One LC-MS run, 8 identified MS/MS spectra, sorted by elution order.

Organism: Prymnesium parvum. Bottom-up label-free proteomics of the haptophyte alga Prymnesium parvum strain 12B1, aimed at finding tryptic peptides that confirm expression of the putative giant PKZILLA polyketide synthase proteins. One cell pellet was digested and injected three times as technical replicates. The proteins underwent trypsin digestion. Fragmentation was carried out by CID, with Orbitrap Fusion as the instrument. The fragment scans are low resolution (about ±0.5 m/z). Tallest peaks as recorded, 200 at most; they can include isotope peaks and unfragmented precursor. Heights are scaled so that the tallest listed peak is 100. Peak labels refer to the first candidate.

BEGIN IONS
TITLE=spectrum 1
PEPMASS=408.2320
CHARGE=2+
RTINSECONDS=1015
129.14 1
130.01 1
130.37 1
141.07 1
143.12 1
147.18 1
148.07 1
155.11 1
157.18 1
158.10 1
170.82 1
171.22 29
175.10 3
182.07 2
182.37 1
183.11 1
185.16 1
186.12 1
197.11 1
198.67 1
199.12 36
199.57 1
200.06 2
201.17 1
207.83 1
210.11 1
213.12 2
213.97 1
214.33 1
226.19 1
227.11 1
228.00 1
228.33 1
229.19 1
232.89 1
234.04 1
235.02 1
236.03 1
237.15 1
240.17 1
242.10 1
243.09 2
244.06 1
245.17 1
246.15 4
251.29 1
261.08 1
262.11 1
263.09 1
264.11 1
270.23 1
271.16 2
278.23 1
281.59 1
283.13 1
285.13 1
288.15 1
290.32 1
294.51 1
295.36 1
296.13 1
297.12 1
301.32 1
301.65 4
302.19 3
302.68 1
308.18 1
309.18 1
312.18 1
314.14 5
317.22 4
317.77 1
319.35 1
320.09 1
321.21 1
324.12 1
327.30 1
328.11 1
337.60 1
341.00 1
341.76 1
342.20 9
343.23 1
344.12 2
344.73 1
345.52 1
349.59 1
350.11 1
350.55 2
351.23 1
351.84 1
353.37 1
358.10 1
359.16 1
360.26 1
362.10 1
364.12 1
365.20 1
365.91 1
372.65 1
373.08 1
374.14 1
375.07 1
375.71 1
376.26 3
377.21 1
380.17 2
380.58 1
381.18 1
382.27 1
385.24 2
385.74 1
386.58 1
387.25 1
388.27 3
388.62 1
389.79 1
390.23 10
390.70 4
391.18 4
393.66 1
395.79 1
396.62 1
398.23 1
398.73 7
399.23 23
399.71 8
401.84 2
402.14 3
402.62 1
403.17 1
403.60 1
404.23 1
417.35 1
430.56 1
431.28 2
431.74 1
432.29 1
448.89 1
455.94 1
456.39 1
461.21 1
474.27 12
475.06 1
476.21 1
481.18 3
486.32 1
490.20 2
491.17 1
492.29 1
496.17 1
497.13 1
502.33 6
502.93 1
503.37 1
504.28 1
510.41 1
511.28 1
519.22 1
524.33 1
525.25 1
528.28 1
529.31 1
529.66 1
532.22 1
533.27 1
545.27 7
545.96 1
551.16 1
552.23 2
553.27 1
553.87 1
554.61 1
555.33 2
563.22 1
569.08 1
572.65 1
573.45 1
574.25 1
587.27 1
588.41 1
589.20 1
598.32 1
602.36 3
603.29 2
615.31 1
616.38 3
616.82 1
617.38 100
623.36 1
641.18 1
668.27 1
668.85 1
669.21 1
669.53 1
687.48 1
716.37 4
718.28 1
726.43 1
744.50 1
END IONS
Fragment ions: y2 246.15 | y5 502.33 | y6 617.38 | y7 716.37 | b2 199.12 | b3 314.14 | b4 385.24 | y3-H2O 342.20 | a2 171.22 | p-H2O++ 399.23
Plausible peptides: {"VVDAANVK": "99%"}

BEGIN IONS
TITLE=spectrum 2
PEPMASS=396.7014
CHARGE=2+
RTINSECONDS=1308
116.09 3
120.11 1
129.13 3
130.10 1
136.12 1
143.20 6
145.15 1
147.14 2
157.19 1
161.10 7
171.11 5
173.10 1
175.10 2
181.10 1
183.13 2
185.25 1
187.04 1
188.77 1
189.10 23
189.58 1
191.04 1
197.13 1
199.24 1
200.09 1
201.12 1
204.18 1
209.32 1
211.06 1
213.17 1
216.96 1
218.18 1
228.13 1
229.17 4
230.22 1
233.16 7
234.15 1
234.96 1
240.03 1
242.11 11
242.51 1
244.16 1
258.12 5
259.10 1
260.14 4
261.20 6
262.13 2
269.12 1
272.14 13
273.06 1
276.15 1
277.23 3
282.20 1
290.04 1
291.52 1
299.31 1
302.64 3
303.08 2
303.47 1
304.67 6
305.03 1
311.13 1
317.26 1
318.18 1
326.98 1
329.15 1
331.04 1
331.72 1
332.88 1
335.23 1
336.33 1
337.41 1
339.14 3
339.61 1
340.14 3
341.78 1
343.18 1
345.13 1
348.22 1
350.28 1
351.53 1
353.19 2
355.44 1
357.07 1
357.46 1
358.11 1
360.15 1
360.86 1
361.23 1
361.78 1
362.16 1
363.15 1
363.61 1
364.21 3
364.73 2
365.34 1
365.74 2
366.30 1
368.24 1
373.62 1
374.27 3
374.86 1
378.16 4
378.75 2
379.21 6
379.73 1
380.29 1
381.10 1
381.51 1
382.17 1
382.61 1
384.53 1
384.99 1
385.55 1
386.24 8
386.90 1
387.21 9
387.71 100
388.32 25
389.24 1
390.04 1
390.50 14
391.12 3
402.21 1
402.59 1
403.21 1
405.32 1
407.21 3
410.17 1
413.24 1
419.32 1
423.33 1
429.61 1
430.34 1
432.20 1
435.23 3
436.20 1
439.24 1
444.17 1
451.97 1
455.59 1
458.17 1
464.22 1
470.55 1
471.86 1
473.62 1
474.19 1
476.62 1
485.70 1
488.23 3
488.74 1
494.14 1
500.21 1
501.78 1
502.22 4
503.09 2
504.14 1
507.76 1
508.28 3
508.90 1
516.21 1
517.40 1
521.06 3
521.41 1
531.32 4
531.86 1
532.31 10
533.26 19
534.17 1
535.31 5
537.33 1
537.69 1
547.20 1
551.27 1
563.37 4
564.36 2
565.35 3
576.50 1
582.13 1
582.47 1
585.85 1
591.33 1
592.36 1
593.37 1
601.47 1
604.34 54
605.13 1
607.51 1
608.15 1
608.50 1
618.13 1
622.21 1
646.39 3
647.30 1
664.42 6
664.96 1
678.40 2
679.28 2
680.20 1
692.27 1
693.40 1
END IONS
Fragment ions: y2 272.14 | y3 386.24 | y4 533.26 | y5 604.34 | b2 189.10 | b3 260.14 | b4 407.21 | b2-H2O 171.11 | b3-H2O 242.11 | a2 161.10 | a4 379.21 | p-H2O++ 387.71 | y4 isotope 534.17
Plausible peptides: {"STAFNPR": "99%"}

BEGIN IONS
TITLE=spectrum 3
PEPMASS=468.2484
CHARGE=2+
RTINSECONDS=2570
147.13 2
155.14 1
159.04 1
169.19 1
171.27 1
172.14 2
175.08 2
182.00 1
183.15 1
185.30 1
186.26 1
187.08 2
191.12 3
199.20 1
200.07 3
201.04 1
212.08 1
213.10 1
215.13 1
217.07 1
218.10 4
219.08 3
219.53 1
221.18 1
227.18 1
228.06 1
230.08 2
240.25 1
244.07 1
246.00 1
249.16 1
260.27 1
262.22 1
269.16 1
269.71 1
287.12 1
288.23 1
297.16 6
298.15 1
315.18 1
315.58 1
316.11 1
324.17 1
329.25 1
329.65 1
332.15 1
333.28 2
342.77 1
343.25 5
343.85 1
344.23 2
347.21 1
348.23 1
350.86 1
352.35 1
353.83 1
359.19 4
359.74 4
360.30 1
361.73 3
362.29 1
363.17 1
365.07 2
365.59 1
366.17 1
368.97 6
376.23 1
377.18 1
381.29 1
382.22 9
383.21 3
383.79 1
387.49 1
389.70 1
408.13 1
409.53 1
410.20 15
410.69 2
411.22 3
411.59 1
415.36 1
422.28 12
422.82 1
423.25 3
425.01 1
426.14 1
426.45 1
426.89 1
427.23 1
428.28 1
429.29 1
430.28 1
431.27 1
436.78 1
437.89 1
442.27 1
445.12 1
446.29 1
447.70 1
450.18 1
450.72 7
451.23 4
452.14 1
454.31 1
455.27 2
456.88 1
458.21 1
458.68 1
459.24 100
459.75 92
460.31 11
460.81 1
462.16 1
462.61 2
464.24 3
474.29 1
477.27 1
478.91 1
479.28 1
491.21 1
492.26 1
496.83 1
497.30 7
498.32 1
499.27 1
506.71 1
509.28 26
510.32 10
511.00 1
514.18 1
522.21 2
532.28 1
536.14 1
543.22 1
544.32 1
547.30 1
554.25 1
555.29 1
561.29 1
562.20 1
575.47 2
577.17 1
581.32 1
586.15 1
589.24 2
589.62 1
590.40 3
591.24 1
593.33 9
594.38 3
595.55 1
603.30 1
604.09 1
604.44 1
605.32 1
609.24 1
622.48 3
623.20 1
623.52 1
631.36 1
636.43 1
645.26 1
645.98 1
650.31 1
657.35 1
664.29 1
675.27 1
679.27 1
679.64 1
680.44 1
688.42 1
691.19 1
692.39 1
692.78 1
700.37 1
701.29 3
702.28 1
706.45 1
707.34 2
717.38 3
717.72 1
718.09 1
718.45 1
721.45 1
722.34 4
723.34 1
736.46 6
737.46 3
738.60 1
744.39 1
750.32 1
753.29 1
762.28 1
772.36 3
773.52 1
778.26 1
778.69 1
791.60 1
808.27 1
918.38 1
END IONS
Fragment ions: y2 218.10 | y3 365.07 | y4 422.28 | y5 509.28 | y6 622.48 | y8 736.46 | y8++ 368.97 | b4-NH3 297.16 | b5-NH3 410.20 | b6-NH3 497.30 | b8-NH3 701.29 | b9-NH3 772.36 | p-H2O++ 459.24 | b6-NH3 isotope 498.32 | y5 isotope 510.32 | b8-NH3 isotope 702.28 | y8 isotope 737.46 | b9-NH3 isotope 773.52
Plausible peptides: {"QAGGLSGFAK": "99%"}

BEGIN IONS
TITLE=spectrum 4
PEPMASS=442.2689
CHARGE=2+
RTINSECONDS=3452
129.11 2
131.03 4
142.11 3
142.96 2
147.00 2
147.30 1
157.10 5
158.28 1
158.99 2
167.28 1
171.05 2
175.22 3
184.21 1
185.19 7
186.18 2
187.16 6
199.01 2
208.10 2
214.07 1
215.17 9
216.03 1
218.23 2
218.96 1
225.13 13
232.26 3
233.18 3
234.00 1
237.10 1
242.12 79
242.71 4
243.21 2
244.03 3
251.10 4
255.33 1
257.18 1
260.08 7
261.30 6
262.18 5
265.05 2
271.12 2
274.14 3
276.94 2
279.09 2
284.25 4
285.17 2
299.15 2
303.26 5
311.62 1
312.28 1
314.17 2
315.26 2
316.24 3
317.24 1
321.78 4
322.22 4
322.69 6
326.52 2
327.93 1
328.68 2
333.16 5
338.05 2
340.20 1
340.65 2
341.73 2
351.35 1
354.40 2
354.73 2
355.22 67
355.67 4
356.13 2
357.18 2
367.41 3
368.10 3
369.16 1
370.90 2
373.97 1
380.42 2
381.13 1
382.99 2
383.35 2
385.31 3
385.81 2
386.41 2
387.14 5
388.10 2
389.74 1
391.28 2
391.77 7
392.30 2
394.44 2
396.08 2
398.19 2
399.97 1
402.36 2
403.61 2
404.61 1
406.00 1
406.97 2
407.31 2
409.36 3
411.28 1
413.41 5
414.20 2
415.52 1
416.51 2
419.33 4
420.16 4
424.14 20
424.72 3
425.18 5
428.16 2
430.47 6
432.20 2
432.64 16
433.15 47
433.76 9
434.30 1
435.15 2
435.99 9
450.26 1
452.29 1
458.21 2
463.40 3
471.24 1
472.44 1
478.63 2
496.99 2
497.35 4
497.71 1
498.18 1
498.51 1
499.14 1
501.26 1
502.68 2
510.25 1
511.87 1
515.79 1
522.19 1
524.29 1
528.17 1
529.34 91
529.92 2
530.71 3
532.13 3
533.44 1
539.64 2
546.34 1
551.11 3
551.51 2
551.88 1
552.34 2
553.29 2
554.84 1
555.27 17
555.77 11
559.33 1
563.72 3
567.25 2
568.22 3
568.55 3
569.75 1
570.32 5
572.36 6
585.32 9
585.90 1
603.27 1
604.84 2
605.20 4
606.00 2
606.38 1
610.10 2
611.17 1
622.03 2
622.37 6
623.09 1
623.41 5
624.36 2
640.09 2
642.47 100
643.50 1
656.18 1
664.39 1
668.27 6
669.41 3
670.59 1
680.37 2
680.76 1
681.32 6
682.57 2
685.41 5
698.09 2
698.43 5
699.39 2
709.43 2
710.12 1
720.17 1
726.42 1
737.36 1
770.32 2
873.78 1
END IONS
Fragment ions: y1 175.22 | y2 232.26 | y3 333.16 | y5 529.34 | y6 642.47 | b2 242.12 | b3 355.22 | b5 551.51 | b7 709.43 | y2-NH3 215.17 | b2-NH3 225.13 | p-H2O++ 433.15 | y6 isotope 643.50
Plausible peptides: {"LQLPVTGR": "99%"}

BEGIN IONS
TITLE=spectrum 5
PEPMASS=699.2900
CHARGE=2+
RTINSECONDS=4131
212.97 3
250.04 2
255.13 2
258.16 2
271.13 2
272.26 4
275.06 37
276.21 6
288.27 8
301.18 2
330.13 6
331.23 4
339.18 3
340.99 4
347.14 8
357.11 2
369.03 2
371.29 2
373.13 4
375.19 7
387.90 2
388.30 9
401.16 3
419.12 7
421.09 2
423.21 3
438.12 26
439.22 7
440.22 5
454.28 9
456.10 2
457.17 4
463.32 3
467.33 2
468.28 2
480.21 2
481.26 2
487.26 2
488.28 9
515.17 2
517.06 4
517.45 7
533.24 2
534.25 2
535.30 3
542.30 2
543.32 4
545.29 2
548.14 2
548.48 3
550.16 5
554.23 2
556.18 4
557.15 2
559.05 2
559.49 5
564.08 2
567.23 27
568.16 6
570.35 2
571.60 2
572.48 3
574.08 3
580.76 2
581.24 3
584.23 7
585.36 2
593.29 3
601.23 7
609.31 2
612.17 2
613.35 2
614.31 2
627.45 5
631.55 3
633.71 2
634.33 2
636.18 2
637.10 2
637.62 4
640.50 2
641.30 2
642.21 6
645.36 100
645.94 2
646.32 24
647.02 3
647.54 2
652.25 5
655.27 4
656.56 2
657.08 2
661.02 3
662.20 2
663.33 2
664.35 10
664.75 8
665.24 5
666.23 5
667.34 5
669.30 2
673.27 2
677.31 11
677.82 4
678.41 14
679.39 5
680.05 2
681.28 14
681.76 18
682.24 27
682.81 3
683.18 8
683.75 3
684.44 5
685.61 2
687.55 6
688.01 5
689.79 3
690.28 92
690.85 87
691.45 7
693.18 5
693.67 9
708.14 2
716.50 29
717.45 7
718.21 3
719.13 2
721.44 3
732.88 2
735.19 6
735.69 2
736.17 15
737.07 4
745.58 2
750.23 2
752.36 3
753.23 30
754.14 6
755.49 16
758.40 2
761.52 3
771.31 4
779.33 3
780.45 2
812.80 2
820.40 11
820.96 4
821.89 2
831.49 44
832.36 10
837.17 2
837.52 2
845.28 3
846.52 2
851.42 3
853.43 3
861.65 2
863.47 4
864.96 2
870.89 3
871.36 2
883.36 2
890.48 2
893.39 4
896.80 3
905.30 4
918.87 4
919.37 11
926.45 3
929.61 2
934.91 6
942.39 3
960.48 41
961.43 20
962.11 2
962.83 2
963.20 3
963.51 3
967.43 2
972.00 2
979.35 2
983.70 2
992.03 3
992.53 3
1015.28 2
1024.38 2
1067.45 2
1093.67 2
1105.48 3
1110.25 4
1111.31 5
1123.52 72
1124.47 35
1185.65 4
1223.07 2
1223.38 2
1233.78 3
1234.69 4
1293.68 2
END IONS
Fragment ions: y2 288.27 | y5 645.36 | y6 716.50 | y7 831.49 | y8 960.48 | y9 1123.52 | b2 275.06 | b3 438.12 | b4 567.23 | b5 682.24 | b6 753.23 | b8 979.35 | y9-H2O 1105.48 | b2-NH3 258.16 | b3-NH3 421.09 | b4-NH3 550.16 | b5-H2O 664.35 | b6-NH3 736.17 | p-H2O++ 690.28 | b3 isotope 439.22 | b4 isotope 568.16 | y6 isotope 717.45 | b6-NH3 isotope 737.07 | b6 isotope 754.14 | y8 isotope 961.43 | y9 isotope 1124.47
Plausible peptides: {"NC(cam)YEDAPEMLR": "99%"}

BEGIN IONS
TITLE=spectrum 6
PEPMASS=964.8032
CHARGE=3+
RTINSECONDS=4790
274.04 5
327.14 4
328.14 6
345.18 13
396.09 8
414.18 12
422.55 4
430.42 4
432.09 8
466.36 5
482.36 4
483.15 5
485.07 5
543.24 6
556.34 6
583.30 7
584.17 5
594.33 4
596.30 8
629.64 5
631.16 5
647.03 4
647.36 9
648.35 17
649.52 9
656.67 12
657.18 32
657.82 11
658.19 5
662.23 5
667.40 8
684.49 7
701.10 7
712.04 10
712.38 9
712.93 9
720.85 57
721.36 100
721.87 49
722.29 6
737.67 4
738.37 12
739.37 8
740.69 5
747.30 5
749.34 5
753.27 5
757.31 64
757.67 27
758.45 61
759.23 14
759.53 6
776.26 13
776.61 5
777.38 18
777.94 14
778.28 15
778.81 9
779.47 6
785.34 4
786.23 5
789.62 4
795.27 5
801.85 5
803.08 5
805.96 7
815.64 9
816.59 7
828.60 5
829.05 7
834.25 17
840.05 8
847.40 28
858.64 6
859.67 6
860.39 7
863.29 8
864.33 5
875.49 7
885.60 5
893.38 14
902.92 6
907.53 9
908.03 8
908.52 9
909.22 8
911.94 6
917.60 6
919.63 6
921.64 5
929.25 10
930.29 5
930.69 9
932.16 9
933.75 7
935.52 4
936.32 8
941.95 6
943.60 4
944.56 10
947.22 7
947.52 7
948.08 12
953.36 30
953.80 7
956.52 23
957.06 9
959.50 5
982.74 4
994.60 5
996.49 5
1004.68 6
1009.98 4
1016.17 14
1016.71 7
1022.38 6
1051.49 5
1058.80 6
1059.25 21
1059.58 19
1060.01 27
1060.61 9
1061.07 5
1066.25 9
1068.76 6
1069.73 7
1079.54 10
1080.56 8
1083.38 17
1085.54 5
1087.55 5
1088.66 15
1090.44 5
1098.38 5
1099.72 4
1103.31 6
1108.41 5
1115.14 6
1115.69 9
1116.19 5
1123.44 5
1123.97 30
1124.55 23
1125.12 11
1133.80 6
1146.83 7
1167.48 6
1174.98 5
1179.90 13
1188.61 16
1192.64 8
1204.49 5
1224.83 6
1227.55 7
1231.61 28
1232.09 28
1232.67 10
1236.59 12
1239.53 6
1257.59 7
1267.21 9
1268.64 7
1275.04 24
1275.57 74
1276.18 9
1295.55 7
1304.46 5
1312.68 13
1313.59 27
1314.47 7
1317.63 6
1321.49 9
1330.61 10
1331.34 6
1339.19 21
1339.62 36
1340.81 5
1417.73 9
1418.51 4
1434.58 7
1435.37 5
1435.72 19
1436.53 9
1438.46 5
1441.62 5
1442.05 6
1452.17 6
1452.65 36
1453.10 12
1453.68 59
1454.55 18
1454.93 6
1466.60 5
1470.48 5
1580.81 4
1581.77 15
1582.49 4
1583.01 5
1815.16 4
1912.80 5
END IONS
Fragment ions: y7 757.31 | y9 959.50 | y10 1087.55 | y12 1312.68 | y12++ 657.18 | y13++ 721.36 | y14++ 777.38 | y15++ 834.25 | y16++ 907.53 | y19++ 1059.25 | y20++ 1123.97 | y22++ 1231.61 | y23++ 1275.04 | b3 274.04 | b4 345.18 | b7 647.36 | b8 776.26 | b9 863.29 | b11 1079.54 | b13 1339.62 | b14 1452.65 | b15 1580.81 | y13-H2O++ 712.04 | b5-H2O 414.18 | b9 isotope 864.33 | b11 isotope 1080.56 | b13 isotope 1340.81
Plausible peptides: {"SEGASSQESTDFLIKPQQTTPPLDTSK": "90%"}

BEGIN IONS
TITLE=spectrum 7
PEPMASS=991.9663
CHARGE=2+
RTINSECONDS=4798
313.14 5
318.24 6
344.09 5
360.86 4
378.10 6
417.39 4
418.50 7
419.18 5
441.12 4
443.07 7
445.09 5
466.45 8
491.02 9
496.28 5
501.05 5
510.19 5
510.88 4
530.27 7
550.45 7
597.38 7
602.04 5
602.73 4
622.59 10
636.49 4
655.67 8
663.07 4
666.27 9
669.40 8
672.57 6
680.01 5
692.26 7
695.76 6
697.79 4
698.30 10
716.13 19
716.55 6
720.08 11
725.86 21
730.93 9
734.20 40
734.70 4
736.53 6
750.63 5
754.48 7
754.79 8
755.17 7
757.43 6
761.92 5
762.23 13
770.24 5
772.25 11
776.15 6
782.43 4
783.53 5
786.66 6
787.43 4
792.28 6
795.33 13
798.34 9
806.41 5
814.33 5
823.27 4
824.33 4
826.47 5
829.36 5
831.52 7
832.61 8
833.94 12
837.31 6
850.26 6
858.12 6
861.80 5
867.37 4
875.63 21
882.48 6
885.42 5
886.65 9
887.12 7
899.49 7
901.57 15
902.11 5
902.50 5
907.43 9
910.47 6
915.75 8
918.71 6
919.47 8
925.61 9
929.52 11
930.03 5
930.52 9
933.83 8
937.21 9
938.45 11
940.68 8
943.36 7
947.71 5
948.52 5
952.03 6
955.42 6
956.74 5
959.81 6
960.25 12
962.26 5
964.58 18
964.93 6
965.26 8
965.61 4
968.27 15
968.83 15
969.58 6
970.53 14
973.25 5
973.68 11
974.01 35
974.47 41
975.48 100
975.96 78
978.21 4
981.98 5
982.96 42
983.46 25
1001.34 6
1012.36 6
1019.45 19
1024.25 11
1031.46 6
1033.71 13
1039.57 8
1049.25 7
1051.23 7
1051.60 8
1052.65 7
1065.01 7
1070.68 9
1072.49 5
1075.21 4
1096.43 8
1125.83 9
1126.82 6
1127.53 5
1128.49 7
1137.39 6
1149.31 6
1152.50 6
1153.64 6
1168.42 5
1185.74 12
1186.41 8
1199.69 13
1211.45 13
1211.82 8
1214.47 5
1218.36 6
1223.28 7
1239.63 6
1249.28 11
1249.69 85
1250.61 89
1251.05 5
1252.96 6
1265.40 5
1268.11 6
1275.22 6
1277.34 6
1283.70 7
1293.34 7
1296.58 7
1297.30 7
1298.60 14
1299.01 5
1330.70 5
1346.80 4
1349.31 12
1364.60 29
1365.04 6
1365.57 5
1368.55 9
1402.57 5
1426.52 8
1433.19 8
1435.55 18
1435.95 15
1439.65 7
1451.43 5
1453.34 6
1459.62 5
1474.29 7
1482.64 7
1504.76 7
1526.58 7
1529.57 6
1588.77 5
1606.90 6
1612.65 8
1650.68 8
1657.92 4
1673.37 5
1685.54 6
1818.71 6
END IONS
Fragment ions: y4 378.10 | y7 754.48 | y8 867.37 | y9 964.58 | y10 1051.60 | y12 1249.69 | y13 1364.60 | y14 1435.55 | b3 318.24 | b4 419.18 | b7 734.20 | b10 1019.45 | b5-H2O 530.27 | b7-H2O 716.13 | b10-H2O 1001.34 | b12-H2O 1211.45 | b15-NH3 1588.77 | p-H2O++ 982.96
Plausible peptides: {"GPYTEADPTSPLNVYGSSK": "85%", "something else": "15%"}

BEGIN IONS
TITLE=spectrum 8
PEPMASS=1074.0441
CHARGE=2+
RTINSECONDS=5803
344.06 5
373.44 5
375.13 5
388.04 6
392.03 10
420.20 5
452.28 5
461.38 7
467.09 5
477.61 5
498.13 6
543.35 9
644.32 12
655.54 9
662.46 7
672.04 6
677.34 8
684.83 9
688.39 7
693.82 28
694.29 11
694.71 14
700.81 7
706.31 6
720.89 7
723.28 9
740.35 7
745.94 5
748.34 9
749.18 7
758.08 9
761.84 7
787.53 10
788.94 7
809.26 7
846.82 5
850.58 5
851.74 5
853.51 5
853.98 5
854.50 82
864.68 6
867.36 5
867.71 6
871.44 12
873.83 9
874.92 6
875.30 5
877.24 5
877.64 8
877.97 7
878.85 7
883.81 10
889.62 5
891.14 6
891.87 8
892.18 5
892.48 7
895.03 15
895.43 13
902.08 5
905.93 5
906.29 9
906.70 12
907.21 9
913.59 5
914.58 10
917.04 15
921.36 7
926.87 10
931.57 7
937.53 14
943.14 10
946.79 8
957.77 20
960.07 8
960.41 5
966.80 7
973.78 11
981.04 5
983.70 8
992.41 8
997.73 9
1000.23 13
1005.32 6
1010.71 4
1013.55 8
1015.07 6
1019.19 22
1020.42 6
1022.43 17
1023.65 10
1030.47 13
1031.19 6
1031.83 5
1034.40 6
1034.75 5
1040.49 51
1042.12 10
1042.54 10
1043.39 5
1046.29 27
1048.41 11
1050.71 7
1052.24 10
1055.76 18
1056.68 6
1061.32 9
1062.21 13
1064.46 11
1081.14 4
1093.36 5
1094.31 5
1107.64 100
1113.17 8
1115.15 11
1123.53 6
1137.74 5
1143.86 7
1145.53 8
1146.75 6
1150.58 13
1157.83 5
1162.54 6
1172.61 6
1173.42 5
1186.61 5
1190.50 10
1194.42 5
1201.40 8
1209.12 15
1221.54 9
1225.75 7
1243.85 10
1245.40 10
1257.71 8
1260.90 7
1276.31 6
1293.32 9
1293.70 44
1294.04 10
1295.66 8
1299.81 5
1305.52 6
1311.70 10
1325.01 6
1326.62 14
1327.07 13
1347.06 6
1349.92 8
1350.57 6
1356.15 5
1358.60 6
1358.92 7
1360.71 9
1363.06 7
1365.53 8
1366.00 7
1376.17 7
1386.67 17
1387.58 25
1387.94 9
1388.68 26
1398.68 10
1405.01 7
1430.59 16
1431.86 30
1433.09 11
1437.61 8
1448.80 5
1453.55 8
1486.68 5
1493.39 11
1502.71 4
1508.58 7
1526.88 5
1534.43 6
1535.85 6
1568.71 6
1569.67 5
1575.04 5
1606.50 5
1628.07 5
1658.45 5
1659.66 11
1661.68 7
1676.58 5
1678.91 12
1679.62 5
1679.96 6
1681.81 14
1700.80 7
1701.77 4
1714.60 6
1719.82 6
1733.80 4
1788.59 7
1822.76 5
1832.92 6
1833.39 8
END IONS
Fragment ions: y5 543.35 | y6 644.32 | y8 854.50 | y10 1010.71 | y11 1107.64 | y14 1398.68 | y15 1526.88 | b8 877.64 | b9 1040.49 | b12 1293.70 | b9-H2O 1022.43 | b14-NH3 1486.68
Plausible peptides: {"VIC(cam)TFQGAYPGVPLTGPDVR": "90%"}